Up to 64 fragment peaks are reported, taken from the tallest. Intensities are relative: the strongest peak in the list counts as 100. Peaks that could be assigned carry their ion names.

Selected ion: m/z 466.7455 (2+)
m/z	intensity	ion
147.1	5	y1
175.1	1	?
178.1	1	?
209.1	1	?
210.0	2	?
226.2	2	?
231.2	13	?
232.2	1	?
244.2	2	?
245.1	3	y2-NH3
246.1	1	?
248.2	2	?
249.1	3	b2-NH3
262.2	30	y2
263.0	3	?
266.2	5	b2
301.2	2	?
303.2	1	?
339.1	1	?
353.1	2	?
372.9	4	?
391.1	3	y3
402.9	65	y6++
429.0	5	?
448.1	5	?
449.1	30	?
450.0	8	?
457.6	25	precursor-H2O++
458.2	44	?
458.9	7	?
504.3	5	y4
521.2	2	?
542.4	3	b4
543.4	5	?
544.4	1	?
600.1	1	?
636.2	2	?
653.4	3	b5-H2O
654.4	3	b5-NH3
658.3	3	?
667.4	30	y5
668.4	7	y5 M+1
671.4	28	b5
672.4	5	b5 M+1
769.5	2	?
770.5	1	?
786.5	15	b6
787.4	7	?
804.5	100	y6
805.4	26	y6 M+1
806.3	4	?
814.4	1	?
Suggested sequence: KHYLEDK, 99%
Mods: none
Matched intensity: 68%
From protein: SWI/SNF chromatin-remodeling complex subunit SNF5 (SNF5, P18480)
Protein positions: 436-442
Organism: Saccharomyces cerevisiae

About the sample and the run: Sample species: Saccharomyces cerevisiae. Conditions of this sample: material: Snf2-GFP affinity purification; extract: GFP nanobody pull-down, in-gel trypsin digest. Proteins were proteolysed with trypsin. Tandem mass spectra were obtained on Orbitrap Fusion. Expect fragment mass errors of up to 0.5 m/z.